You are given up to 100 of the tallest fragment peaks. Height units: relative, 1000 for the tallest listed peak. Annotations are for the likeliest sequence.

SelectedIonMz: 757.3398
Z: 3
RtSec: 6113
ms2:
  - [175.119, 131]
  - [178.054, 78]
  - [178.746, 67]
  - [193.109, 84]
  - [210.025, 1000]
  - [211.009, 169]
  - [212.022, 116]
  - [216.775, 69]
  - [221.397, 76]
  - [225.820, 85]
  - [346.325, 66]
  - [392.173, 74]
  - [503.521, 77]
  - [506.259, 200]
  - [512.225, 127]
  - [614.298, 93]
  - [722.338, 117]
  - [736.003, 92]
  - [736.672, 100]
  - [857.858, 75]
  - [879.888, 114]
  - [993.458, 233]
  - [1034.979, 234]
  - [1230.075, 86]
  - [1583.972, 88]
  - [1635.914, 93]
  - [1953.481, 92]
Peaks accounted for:
y1 175.119
y8^2 506.259
b4 512.225
y10^2 614.298
y12^2 722.338
precursor-64^3 736.003
y14^2 879.888
y16^2 993.458
First choice: HM[Oxidation]NLWETDTDASNNRFFR
Probability: 0.90
Elemental formula: C97H140N30O32S | Calculated monoisotopic mass: 2268.9971 Da | Matched intensity: 29% | Bonds covered: 6 of 17 | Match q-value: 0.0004 | Stretches of unproven order: H1-M2, N3-L4, W5-E6, T7-D8, T9-D10, A11-F17

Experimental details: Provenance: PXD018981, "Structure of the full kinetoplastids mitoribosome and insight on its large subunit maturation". Organisms in this study: Leishmania tarentolae and Trypanosoma cruzi cruzi. Digested with trypsin. The instrument in this experiment was Q Exactive.